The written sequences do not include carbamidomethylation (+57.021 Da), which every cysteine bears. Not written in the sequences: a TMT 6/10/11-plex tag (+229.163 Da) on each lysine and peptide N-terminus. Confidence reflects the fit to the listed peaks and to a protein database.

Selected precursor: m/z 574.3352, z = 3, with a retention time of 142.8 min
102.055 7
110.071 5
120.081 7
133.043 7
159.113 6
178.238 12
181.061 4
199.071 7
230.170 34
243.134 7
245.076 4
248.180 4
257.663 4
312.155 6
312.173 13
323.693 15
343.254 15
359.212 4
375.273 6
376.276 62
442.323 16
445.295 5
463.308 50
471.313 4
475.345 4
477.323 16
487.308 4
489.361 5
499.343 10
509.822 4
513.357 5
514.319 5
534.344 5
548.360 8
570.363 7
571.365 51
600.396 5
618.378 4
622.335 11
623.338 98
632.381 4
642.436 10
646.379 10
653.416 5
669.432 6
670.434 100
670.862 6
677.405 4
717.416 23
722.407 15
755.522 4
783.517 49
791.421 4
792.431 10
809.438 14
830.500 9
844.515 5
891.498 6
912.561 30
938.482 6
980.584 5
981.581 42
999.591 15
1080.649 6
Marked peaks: 102.06 Imm-E, 133.04 Imm-C(cam), 230.17 intact tag, 243.13 int(LE), 312.17 y3²⁺, 343.25 b1, 376.28 y1, 442.32 b2, 445.30 y2-H2O, 463.31 y2, 571.37 b3, 623.34 y3, 642.44 a4, 670.43 b4, 722.41 y4, 755.52 a5, 783.52 b5, 791.42 y5-H2O, 809.44 y5, 912.56 b6, 938.48 y6, 981.58 b7-H2O, 999.59 b7, 1080.65 b8-H2O
Peptide call: LVEVLESVCSK
ID confidence: 99%
Precursor mass error: -0.5 ppm; Intensity explained: 71%; Species: Felis catus; Measured neutral mass: 1719.984 Da; Residues the ladder does not order: none

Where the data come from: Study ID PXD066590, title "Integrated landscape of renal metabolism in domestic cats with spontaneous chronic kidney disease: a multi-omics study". The sample originates from Felis catus. The sample: material: kidney medulla. Protein cleavage by trypsin. Data were collected on Orbitrap Fusion Lumos.